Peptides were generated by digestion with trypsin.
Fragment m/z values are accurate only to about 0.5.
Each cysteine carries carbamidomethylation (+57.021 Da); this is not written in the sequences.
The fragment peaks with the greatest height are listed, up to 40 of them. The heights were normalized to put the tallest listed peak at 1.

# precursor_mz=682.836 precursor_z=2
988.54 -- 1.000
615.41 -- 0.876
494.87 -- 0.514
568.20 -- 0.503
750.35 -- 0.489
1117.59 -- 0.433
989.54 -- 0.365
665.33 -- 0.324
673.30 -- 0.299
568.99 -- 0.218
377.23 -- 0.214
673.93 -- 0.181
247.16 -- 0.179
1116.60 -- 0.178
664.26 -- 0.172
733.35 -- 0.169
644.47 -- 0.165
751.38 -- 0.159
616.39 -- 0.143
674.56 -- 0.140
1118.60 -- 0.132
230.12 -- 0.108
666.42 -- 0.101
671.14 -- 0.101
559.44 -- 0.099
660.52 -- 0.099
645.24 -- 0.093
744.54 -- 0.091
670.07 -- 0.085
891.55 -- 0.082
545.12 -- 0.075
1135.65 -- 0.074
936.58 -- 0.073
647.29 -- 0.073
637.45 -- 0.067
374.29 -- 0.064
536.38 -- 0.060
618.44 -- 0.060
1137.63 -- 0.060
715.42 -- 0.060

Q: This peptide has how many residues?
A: It has 11 residues.

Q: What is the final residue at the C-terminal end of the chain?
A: R = arginine.

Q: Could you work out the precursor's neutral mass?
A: 1363.657 Da, which is the difference m/z − 1.00728 multiplied by 2.

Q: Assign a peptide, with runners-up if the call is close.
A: DNFPFEPPFVR
Probability: 99%

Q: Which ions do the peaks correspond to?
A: 988.54 [y8], 615.41 [y5], 494.87 [y8(2+)], 568.20 [y9(2+)], 750.35 [b6], 989.54 [y8 iso1], 377.23 [b3], 673.93 [p-H2O(2+)], 733.35 [b6-NH3], 751.38 [b6 iso1], 616.39 [y5 iso1], 230.12 [b2], 559.44 [y9-H2O(2+)], 744.54 [y6], 891.55 [y7], 1135.65 [y9]

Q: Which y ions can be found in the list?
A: y5, y6, y7, y8 and y9.

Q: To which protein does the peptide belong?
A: Ubiquitin-conjugating enzyme E2 Q2 (CGI_10026978, K1R8K3), residues 205 to 215 (shared; other genes: 6).

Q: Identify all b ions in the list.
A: b2, b3 and b6.

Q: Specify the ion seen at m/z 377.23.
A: m/z 377.23: b3, the first 3 residues (DNF), charge 1+.